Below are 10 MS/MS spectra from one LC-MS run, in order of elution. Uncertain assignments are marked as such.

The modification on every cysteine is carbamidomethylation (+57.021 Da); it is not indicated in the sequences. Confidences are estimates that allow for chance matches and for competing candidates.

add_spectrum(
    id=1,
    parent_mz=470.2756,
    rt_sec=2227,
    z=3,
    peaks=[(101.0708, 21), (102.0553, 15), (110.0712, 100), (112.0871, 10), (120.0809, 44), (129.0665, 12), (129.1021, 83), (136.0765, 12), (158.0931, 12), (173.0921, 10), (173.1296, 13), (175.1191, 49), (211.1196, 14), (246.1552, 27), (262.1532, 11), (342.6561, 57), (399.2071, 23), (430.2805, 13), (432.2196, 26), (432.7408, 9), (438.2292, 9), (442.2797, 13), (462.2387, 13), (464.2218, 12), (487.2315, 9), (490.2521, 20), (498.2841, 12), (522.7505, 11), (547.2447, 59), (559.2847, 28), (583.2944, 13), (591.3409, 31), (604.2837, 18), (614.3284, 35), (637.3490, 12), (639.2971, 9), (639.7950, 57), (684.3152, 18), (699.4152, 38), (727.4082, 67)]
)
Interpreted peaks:
112.0871  imm. R-NH3
158.0931  y1-NH3+
175.1191  y1+
211.1196  b2-NH3+
430.2805  y4+
591.3409  y12++
Best match: ARPRPTGATAVVGR (confidence 60%) / anything else (confidence 40%)

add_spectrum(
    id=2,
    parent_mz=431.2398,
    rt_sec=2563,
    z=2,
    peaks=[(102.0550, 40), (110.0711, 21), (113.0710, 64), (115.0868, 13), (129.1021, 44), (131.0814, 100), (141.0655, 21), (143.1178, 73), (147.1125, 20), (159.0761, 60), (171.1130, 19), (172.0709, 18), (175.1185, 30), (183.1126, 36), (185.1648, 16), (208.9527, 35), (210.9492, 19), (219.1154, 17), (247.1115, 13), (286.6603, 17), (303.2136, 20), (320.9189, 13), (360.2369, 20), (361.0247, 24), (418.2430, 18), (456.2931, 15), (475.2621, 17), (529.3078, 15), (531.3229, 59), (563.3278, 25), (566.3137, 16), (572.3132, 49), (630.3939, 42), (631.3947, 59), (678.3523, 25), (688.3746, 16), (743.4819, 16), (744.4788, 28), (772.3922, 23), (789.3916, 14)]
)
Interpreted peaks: none made
Best match: not identified

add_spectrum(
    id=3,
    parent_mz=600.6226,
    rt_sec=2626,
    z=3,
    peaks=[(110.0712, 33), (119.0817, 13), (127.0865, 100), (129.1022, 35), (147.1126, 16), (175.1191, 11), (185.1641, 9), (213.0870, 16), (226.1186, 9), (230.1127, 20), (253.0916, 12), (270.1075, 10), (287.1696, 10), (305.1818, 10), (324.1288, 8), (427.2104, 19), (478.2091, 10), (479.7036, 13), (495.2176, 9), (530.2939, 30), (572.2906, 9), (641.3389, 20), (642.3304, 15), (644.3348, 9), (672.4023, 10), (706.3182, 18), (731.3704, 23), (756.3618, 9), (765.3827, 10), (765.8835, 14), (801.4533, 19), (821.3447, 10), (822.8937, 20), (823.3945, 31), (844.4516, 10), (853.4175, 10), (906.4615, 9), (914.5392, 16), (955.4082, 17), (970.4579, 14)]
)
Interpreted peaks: none made
Best match: none found

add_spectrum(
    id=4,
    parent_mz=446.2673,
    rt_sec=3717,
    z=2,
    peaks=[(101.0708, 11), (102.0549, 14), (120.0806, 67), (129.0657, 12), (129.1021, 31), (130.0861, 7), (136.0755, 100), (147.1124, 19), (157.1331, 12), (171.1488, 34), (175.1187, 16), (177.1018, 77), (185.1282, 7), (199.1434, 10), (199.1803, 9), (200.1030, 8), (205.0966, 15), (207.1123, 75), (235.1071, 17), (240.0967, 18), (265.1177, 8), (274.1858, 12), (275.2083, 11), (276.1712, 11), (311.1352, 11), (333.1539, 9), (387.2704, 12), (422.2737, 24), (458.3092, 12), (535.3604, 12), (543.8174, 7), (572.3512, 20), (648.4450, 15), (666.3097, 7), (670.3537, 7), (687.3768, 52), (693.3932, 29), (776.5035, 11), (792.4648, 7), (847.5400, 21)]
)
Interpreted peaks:
120.0806  imm. F
129.1021  y1-H2O+
130.0861  y1-NH3+
147.1124  y1+
171.1488  a2+
199.1434  b2+
333.1539  internal FNA
693.3932  y6+
792.4648  y7+
Best match: VVFNAITK (confidence 65%) / anything else (confidence 35%)
Apparently also in the isolation window: GFDNALVR (2+, m/z 446.24): y1+ 175.1187, b2+ 205.0966, y2+ 274.1858, y3+ 387.2704, y4+ 458.3092, y5+ 572.3512, y6+ 687.3768

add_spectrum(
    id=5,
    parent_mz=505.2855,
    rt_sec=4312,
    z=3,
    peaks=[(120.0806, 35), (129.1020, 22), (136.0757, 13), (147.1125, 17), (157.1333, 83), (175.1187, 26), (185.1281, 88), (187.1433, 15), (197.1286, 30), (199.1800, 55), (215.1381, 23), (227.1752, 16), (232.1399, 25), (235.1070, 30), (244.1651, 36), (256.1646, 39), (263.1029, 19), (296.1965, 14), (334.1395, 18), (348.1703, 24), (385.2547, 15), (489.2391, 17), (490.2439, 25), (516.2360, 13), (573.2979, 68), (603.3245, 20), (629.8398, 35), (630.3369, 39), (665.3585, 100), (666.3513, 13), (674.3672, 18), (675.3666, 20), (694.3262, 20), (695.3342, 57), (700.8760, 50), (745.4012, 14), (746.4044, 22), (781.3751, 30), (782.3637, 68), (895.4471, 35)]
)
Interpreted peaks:
157.1333  a2+
175.1187  y1+
185.1281  b2+
232.1399  y2+
256.1646  b3+
573.2979  y10++
629.8398  y11++
630.3369  y11++ 13C
665.3585  y12++
700.8760  y13++
Best match: LAAIAEEVTRVEGR (confidence 80%) / LAALAEEVTRVEGR (confidence 5%)
The sequence fits with Ile and with Leu.

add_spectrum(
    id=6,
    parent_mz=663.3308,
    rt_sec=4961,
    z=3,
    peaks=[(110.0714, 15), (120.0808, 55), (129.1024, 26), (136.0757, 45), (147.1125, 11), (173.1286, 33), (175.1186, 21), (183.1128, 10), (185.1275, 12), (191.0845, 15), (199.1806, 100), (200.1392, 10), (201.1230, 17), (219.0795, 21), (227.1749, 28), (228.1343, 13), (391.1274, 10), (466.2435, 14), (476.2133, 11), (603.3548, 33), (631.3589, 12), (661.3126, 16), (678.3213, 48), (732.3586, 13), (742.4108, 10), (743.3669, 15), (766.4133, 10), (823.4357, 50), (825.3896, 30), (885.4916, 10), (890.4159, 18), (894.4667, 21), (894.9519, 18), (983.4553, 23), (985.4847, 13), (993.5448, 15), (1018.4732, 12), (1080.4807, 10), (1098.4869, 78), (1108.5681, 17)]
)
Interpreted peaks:
129.1024  y1-H2O+
136.0757  imm. Y
147.1125  y1+
661.3126  y6+
732.3586  y7+
890.4159  y9+
1018.4732  y11+
Best match: YGSIVTSVYGAGTADGVNEK (confidence 85%) / anything else (confidence 15%)
Calculated monoisotopic mass: 1986.9535 Da
Precursor mass error: +8.6 ppm
Bonds covered: 5 of 19
Organism: Rhizobium johnstonii
Stretches of unproven order: Y1-Y9, G10-A11, G12-T13, D15-E19
Apparently also in the isolation window: M[+15.9949]ADGIGYPVM[+15.9949]LK (2+, m/z 663.82): b2+ 219.0795, b4+ 391.1274, y5+ 603.3548, y6+ 766.4133, y7+ 823.4357, y9+ 993.5448, y10+ 1108.5681

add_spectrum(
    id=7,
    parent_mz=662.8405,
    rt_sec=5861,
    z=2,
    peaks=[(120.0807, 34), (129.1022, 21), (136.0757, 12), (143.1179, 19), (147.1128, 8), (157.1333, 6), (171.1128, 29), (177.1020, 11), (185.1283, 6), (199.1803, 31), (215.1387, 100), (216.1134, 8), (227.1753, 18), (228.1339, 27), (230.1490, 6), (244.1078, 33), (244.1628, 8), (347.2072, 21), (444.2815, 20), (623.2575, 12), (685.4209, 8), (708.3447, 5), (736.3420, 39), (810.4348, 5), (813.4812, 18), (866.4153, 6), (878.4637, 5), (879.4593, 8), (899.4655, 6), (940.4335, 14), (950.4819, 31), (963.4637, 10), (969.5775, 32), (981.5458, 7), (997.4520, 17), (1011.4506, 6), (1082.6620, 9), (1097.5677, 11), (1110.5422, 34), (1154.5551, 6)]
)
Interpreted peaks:
120.0807  imm. F
136.0757  imm. Y
228.1339  b2+
347.2072  a3+
899.4655  b7+
950.4819  y7+
Best match: QVFTLFYHNR (confidence 75%) / anything else (confidence 25%)
Apparently also in the isolation window: GWLGVQIQPVTK (2+, m/z 663.38): y1+ 147.1128, b2+ 244.1078, y4+ 444.2815, y6+ 685.4209, y7+ 813.4812, y9+ 969.5775, y10+ 1082.6620

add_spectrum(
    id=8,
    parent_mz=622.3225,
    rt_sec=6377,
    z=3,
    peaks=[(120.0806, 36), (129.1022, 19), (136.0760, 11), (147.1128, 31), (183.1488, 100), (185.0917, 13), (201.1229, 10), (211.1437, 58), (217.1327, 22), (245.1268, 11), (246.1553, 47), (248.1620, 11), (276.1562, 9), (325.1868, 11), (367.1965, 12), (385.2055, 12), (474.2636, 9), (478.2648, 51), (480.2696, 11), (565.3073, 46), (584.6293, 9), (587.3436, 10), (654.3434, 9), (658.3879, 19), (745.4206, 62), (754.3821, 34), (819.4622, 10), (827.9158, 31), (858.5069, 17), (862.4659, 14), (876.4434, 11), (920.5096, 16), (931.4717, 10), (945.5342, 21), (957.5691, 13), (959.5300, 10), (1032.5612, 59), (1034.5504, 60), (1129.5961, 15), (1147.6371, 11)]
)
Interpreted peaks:
120.0806  imm. F
129.1022  y1-H2O+
147.1128  y1+
183.1488  a2+
211.1437  b2+
276.1562  y2+
584.6293  y15+++
754.3821  y13++
827.9158  y14++
876.4434  y15++
Best match: LPFGFMDADRVQLVEK (confidence 80%) / anything else (confidence 20%)
Apparently also in the isolation window: LPSSISALLDAR (2+, m/z 621.86): y2+ 246.1553, b4+ 385.2055, y4+ 474.2636, y6+ 658.3879, y7+ 745.4206, y8+ 858.5069, y9+ 945.5342, y10+ 1032.5612

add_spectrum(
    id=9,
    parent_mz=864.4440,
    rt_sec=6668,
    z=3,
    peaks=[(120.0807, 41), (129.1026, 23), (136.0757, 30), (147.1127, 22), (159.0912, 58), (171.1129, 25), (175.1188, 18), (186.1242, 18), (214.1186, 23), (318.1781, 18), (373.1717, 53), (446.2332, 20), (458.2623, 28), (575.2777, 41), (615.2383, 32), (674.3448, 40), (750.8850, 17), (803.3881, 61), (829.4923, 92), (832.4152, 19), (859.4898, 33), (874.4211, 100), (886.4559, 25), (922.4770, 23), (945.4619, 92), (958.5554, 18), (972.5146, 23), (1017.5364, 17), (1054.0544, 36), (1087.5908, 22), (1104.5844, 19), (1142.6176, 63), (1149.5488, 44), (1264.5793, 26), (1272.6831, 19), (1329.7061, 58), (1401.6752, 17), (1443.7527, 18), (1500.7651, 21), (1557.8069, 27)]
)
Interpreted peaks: none made
Best match: none found
Some peaks fit a peptide that may have been co-isolated: LYVRPSLPSEWDGFAAEVEQGGGK (3+, m/z 864.77): y1+ 147.1127, y4+ 318.1781, y5+ 446.2332, y6+ 575.2777, y7+ 674.3448, y8+ 803.3881, b7+ 829.4923, y9+ 874.4211, y10+ 945.4619, b10+ 1142.6176, y12+ 1149.5488, y13+ 1264.5793

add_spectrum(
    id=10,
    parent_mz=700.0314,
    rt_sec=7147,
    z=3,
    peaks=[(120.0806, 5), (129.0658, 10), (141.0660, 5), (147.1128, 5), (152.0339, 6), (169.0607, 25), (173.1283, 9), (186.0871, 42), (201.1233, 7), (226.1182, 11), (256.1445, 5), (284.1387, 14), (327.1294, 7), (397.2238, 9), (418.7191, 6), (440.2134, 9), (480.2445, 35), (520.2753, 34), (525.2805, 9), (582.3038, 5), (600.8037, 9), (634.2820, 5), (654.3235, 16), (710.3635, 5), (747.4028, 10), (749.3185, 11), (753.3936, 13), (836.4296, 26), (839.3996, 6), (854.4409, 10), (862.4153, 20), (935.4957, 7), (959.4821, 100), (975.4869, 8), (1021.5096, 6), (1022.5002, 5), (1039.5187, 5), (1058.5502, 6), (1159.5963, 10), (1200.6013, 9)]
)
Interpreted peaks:
120.0806  imm. F
147.1128  y1+
169.0607  b2-NH3+
173.1283  internal VT-CO
186.0871  b2+
201.1233  internal VT
226.1182  internal QP
256.1445  internal PW-CO
284.1387  internal PW
327.1294  internal PDN
397.2238  internal PWL
440.2134  internal PDNL
480.2445  y8++
520.2753  y4+
525.2805  internal QPWL
582.3038  b5+
654.3235  internal PWLQE
710.3635  b6+
747.4028  y6+
753.3936  internal PWLQEV
839.3996  b7+
959.4821  y8+
1021.5096  b9-H2O+
1022.5002  b9-NH3+
1039.5187  b9+
1058.5502  y9+
1159.5963  y10+
Best match: GQPWLQEVTVPDNLPFEK with an M+1 precursor (confidence 90%)
Calculated monoisotopic mass: 2096.0579 Da
Bonds covered: 10 of 17
Stretches of unproven order: G1-Q2, P3-L5, P11-D12, N13-L14, P15-E17

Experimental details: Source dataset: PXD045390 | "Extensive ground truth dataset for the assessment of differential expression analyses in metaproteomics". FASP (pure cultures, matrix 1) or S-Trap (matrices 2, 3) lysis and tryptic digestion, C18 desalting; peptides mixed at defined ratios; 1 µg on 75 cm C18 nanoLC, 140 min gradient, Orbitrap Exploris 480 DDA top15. The sample was digested using trypsin. MS2 spectra: HCD, acquired on Orbitrap Exploris 480.